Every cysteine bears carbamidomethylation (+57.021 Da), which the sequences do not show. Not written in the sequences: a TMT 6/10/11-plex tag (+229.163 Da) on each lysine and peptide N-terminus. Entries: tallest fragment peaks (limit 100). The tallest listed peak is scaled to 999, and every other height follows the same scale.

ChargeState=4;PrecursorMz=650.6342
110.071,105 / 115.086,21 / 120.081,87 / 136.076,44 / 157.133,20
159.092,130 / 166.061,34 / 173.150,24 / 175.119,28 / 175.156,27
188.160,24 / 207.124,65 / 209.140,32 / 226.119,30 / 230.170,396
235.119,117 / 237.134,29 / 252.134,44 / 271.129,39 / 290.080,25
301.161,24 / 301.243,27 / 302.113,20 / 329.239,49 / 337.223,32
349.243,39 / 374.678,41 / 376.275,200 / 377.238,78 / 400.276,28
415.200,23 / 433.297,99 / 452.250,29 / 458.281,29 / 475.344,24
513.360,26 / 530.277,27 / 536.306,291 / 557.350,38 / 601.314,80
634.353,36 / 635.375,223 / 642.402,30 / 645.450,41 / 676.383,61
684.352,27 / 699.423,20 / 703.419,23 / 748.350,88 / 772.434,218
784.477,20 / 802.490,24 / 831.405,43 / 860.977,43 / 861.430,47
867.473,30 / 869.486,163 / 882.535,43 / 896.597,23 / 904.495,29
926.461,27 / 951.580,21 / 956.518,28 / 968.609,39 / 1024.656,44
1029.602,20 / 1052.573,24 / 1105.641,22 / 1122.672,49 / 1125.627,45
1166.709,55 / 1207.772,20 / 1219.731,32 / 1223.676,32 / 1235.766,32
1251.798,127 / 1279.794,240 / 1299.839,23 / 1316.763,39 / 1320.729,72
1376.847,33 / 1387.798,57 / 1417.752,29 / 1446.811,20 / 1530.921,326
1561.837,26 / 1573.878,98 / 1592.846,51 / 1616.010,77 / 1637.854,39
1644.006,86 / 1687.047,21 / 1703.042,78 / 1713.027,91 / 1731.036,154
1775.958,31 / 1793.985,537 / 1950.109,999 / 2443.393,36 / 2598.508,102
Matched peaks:
* 376.275 = y1 +K
* 536.306 = y2 +C
* 635.375 = y3 +V
* 772.434 = y4 +H
* 869.486 = y5 +P
* 956.518 = y6 +S
* 1223.676 = y9 +PGI
* 1320.729 = y10 +P
* 329.239 = b1 +V
* 400.276 = b2 +A
* 513.360 = b3 +L
* 642.402 = b4 +E
* 699.423 = b5 +G
* 968.609 = b7 +LR
* 1166.709 = b9 +PT
* 1279.794 = b10 +I
* 1376.847 = b11 +P
* 1530.921 = b13 +PG
* 1644.006 = b14 +I
* 1731.036 = b15 +S
* 1052.573 = y7-NH3
* 951.580 = b7-NH3
* 1713.027 = b15-H2O
* 301.243 = a1
* 1251.798 = a10
* 1616.010 = a14
* 1703.042 = a15
* 252.134 = int(PPG)
* 452.250 = int(PPGIS)
* 110.071 = H immonium
* 230.170 = whole tag
Call: VALEGLRPTIPPGISPHVCK [0.99]
PTMs: only the fixed ones

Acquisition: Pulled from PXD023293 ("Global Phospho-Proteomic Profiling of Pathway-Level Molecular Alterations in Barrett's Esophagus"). Taxonomy: Homo sapiens. Experimental condition: material: esophageal biopsy; multiplexed: Barrett's esophagus, paired adjacent normal and non-Barrett's control biopsies. The digest was prepared with trypsin. Acquisition was done on Q Exactive HF-X. Where isotope peaks gave a fragment's charge, it was converted to its singly charged m/z.